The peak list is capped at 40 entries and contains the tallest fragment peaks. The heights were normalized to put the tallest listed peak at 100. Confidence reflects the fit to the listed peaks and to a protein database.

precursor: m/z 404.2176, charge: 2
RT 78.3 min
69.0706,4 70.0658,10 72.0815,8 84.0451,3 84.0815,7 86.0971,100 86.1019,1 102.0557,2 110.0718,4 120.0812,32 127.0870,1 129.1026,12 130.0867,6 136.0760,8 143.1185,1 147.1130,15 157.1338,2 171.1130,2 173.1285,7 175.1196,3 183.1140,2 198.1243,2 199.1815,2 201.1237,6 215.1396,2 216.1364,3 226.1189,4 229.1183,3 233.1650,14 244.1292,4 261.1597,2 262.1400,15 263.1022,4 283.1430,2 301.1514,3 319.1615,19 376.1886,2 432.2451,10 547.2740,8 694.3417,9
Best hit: IFDLGN(deam)K
Match probability: 99%
Calculated monoisotopic mass: 806.4174 Da
Bonds covered: 6 of 6
Protein: Large ribosomal subunit protein uL16 (rpl-10L, Q09533)
Identified fragments:
* 84.0815 = K-17 immonium
* 86.0971 = L/I immonium
* 120.0812 = F immonium
* 129.1026 = y_1-18
* 130.0867 = y_1-17
* 143.1185 = internal LG-28
* 147.1130 = y_1
* 171.1130 = internal LG
* 201.1237 = internal DL-28
* 229.1183 = internal DL
* 233.1650 = a_2
* 244.1292 = y_2-18
* 261.1597 = b_2
* 262.1400 = y_2
* 263.1022 = internal FD
* 301.1514 = y_3-18
* 319.1615 = y_3
* 376.1886 = b_3
* 432.2451 = y_4
* 547.2740 = y_5
* 694.3417 = y_6

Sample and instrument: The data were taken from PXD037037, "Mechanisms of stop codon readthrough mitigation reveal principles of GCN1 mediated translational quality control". Species listed for the study: Caenorhabditis elegans and Homo sapiens. Enzyme: trypsin. Which instrument and fragmentation? Q Exactive HF and HCD.